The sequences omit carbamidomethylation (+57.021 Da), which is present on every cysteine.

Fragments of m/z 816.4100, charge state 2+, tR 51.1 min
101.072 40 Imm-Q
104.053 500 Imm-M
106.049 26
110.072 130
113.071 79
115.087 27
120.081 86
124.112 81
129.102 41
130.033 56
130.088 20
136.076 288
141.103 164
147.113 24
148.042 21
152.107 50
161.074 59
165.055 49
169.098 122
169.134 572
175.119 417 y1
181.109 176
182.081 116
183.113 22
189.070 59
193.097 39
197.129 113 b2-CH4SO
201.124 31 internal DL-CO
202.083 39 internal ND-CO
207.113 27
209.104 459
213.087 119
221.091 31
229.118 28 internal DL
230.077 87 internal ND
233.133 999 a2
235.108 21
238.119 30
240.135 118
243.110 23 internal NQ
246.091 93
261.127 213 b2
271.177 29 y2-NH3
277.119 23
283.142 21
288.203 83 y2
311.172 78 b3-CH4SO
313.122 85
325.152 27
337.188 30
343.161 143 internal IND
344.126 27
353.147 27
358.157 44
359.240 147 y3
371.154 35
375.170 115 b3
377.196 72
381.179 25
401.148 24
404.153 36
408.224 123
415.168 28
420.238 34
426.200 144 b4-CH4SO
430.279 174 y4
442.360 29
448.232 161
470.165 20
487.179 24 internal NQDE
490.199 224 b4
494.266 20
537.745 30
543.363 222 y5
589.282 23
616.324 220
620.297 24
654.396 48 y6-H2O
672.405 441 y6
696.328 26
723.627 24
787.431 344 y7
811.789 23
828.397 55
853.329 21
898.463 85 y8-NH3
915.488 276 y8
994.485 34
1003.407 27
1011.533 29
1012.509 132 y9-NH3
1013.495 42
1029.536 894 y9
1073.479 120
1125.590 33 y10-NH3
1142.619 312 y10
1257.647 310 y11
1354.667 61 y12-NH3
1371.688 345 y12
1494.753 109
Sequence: M[Oxidation]INDLNQDELAAIR (prob. 0.99)
Precursor error: +4.3 ppm
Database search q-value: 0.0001
Protein match: Small ribosomal subunit protein uS13 (rpsM, A0AA87NNQ0)
Observed mass: 1630.805 Da
Likely co-fragmented peptide: HAPAAPAPDMGGMGGMY/2 at m/z 815.85, with y1 182.08, b2 209.10, y2 313.12, b4 377.20, b5 448.23, b7 616.32, b9 828.40, b12 1073.48

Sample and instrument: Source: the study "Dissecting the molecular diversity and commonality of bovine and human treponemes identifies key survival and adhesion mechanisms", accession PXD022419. Experimental condition: organism: Treponema sp. T19; material: cell pellet. Protein digestion was performed with trypsin. The instrument used was Q Exactive.